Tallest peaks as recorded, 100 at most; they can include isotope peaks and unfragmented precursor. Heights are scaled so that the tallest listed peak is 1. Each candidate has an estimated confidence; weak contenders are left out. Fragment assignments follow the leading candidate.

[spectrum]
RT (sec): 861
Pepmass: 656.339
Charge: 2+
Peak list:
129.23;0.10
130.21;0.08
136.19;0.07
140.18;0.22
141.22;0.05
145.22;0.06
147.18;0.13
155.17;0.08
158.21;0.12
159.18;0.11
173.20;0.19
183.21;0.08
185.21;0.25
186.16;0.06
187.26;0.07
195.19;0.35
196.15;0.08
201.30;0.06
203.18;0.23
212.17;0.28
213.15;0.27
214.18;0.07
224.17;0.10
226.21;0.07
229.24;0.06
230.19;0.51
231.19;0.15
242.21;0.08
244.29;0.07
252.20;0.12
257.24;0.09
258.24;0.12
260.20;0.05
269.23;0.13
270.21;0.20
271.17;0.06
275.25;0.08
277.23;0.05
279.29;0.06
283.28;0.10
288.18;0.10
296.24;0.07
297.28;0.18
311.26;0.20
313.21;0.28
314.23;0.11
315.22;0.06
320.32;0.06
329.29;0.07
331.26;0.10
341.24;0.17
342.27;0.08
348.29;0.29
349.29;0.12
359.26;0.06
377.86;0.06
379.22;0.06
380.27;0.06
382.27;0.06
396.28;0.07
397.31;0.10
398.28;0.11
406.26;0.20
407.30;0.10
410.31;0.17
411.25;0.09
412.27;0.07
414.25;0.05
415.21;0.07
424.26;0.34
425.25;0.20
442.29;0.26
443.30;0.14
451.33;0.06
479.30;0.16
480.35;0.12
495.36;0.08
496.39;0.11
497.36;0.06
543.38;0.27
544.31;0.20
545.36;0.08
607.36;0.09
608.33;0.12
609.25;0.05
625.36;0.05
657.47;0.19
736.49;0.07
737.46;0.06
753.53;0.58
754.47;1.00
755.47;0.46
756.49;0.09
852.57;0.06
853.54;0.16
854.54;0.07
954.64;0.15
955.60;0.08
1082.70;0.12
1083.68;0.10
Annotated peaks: y6 at 753.53 | y4 at 543.38 | b5-H2O at 442.29 | a2 at 203.18 | y3 at 406.26 | b3-H2O at 270.21 | b4-H2O at 341.24 | y1 at 147.18 | y2-NH3 at 258.24 | a4 at 331.26 | y1-H2O at 129.23 | b3 at 288.18 | y2-H2O at 257.24 | y2 at 275.25 | y6-NH3 at 736.49 | y7 at 852.57 | b4 at 359.26 | a3 at 260.20
Proposed peptides:
* ETGATVPLHMQK (0.99)
Modifications: none | Elemental formula: C56H94N16O18S | Intensity explained: 21% | Bonds covered: 8 of 11 | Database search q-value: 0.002 | Protein: Hexamerin 70b (Hex70b, Q6J4Q1) | Observed mass: 1310.663 Da

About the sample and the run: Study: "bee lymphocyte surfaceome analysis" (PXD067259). Source species: Apis mellifera. Sample details: material: hemocytes; extract: cell-surface tryptic shaving peptides. Protease for the digest: trypsin. Fragmentation: HCD; instrument: Orbitrap Exploris 240. The fragment scans are low resolution (about ±0.5 m/z).